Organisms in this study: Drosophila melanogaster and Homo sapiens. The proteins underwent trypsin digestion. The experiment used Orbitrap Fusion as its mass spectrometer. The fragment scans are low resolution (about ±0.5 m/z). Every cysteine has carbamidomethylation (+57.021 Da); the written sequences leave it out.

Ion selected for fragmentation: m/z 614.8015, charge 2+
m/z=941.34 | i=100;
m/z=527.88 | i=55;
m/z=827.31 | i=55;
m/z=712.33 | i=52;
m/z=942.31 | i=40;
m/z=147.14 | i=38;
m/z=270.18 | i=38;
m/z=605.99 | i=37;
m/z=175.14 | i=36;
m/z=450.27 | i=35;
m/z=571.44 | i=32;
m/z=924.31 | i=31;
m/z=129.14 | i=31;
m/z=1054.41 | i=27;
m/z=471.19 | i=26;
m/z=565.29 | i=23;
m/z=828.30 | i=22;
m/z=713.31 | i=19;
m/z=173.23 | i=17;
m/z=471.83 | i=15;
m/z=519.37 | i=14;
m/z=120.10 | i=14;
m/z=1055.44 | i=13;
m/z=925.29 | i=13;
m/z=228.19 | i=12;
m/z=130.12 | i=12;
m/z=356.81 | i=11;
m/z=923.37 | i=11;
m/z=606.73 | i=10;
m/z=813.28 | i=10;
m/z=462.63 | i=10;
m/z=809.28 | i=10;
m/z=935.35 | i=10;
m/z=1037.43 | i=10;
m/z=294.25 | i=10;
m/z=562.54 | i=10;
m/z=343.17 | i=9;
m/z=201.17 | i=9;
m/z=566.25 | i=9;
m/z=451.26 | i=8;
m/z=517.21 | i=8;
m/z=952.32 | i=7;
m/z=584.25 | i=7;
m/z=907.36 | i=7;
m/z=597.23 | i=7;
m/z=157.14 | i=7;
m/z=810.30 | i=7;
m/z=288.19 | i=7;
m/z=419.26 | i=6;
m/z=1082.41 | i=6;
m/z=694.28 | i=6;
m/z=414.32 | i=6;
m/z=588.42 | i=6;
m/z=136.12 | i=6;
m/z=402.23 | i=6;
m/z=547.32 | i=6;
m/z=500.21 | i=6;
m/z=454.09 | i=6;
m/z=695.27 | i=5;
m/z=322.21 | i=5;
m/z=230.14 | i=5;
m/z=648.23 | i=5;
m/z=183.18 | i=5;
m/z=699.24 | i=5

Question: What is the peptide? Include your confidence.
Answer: SSLNDFDRFK, almost certain, 99%

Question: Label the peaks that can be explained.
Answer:
y2+	294.25
y3+	450.27
y4+	565.29
y5+	712.33
y5++	356.81
y6+	827.31
y6++	414.32
y7+	941.34
y7++	471.19
y8+	1054.41
y8++	527.88
y9++	571.44
b2+	175.14
b3+	288.19
b4+	402.23
b5+	517.21
b8+	935.35
b9+	1082.41
y1-H2O+	129.14
y4-H2O+	547.32
y5-H2O+	694.28
y6-H2O+	809.28
y7-H2O+	923.37
y8-NH3+	1037.43
b2-H2O+	157.14
b3-H2O+	270.18
b5-NH3+	500.21
a8+	907.36
y1+ or a2+	147.14
precursor-H2O++	605.99
imm F	120.10
y3+ iso1	451.26
y4+ iso1	566.25
y5+ iso1	713.31
y6+ iso1	828.30
y7+ iso1	942.31
y8+ iso1	1055.44